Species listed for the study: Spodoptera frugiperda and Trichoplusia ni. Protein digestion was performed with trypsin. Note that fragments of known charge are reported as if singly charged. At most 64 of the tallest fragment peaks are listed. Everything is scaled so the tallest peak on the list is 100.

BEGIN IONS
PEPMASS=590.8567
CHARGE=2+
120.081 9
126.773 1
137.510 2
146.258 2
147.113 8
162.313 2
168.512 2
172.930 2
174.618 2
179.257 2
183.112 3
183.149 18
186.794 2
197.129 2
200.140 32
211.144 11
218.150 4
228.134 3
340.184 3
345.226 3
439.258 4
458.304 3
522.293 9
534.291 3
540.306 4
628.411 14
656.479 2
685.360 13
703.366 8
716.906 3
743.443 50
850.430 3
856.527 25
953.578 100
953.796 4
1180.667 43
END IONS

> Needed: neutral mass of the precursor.
The m/z less the proton mass (1.00728), all multiplied by 2, is 1179.699 Da.

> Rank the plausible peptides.
NLPLN[Deamidated]GIIGLR
Confidence: 99%
Alternative assignments: none

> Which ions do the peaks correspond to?
953.578 [y9] | 743.443 [y7] | 200.140 [a2] | 856.527 [y8] | 183.149 [int LP-CO] | 628.411 [y6] | 211.144 [int LP] | 439.258 [int LPLN[Deamidated]] | 228.134 [b2] | 345.226 [y3] | 458.304 [y4]

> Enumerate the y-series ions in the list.
y3, y4, y6, y7, y8 and y9.